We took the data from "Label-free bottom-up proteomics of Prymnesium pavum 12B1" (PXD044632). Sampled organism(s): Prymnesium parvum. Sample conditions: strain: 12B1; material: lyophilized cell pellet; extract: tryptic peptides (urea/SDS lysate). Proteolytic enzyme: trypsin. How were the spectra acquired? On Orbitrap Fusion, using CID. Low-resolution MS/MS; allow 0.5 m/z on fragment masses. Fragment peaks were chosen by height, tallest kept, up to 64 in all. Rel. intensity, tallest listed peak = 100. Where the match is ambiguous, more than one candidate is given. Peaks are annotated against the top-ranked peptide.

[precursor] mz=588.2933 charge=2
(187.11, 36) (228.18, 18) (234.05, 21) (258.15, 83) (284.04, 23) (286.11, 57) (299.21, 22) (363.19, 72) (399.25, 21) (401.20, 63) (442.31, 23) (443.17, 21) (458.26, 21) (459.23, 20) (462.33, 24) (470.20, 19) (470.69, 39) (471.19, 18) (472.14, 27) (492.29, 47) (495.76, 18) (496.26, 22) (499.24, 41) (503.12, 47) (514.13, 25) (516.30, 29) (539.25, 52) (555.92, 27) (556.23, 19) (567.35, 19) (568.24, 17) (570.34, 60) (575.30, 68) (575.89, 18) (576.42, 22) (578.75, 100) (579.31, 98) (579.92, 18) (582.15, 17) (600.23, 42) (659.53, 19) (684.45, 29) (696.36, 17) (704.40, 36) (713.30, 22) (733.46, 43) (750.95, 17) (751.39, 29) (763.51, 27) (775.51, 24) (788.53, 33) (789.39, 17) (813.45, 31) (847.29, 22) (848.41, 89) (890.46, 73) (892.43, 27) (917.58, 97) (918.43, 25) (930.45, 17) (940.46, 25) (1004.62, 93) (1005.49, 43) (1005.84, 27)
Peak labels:
363.19 → y3
492.29 → y4
704.40 → y6
775.51 → y7
890.46 → y8
539.25 → y9(2+)
286.11 → b2
401.20 → b3
472.14 → b4
684.45 → b6
813.45 → b7
567.35 → b5-H2O
258.15 → a2
579.31 → p-H2O(2+)
Peptide matches: {"VWDAIVEGMR": "99%"}
Modified residues: none | Theoretical neutral mass: 1174.5805 Da | Mass error: -7.2 ppm | From protein: peptidylprolyl isomerase (AB1Y20_022968, A0AB34JD21) | Species: Prymnesium parvum | Measured neutral mass: 1174.572 Da | Residues the ladder does not order: I5-V6, G8-R10